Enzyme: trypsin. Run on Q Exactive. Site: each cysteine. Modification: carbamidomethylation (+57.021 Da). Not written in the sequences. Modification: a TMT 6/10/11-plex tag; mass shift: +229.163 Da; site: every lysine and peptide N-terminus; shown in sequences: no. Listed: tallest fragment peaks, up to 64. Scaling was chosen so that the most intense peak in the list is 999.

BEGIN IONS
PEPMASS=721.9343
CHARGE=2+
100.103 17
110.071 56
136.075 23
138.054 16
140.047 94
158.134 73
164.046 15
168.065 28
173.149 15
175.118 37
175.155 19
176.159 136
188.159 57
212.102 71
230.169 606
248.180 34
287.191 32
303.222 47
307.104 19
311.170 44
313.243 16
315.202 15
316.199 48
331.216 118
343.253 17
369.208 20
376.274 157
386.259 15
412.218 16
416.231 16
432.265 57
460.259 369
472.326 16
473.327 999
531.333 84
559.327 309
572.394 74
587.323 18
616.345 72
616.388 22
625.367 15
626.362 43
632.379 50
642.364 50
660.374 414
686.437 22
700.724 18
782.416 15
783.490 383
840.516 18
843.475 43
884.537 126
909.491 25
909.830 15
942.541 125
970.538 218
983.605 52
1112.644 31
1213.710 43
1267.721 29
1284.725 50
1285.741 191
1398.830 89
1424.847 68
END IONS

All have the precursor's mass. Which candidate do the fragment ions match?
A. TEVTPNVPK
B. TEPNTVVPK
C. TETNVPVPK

Candidate A.

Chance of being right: 0.99
Peak identities:
212.102  internal PN
230.169  intact tag
303.222  a1
311.170  internal PNV
331.216  b1
376.274  y1
412.218  internal VTPN
432.265  a2
460.259  b2
473.327  y2
531.333  a3
559.327  b3
572.394  y3
632.379  a4
642.364  b4-H2O
660.374  b4
686.437  y4
783.490  y5
884.537  y6
942.541  a7
970.538  b7
983.605  y7
1112.644  y8